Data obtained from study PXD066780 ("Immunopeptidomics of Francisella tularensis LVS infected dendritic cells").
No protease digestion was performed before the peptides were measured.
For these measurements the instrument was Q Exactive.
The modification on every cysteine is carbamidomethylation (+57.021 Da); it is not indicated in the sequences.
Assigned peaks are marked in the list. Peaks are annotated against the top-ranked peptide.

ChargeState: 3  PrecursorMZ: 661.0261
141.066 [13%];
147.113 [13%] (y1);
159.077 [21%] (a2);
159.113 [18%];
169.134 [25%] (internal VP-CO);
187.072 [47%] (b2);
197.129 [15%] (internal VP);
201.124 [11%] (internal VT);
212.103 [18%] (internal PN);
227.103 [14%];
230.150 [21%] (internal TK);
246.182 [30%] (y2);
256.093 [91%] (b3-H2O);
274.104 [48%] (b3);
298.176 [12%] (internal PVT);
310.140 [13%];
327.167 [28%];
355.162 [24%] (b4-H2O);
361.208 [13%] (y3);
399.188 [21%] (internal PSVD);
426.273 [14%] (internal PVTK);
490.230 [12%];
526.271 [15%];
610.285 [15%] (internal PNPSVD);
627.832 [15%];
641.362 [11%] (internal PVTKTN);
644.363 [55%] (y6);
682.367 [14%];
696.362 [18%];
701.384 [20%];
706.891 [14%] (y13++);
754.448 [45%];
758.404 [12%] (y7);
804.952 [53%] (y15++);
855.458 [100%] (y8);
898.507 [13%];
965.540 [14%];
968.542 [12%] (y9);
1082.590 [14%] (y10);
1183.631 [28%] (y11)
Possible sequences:
#1 GESVPVTKTNLPNPSVDVK, 99%
PTMs: none
Molecular formula: C86H145N23O30
Theoretical neutral mass: 1980.0528 Da
Precursor mass error: +1.9 ppm
Protein match: Polyamine-transporting ATPase 13A3 (Atp13a3, Q5XF89)
Position in protein: 320-338
Residues whose order the peaks leave open: G1-E2, P5-V6, T7-K8, P14-V16